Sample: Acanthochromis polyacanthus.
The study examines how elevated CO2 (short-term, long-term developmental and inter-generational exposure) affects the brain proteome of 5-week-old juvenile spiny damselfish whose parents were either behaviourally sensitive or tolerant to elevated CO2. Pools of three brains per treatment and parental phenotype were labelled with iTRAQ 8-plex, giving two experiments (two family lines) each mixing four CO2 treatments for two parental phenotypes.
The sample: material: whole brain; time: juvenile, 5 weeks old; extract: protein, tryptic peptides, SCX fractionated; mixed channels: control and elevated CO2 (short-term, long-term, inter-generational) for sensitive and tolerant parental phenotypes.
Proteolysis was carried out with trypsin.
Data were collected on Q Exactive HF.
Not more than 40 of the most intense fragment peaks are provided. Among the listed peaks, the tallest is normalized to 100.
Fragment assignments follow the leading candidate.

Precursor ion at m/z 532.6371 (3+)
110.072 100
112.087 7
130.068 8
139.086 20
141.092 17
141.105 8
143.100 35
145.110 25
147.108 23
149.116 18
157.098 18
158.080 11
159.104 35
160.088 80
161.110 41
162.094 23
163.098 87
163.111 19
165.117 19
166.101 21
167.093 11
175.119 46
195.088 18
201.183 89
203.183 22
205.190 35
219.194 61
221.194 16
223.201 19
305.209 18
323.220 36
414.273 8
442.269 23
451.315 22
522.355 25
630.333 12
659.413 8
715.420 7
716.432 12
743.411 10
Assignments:
m/z 451.315: y1
m/z 522.355: y2
m/z 659.413: y3
m/z 716.432: y4
m/z 442.269: b1
m/z 630.333: b3
m/z 743.411: b4
m/z 414.273: a1
m/z 715.420: a4
m/z 110.072: immonium H
m/z 305.209: whole tag
Potential peptides:
  [+304.2054]-HMGLHGHAK[+304.2054] | 0.99
Molecular formula: C56[13C]14H114N22[15N]2O16S | Monoisotopic mass: 1594.8976 Da | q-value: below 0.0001 | Stretches of unproven order: M2-G3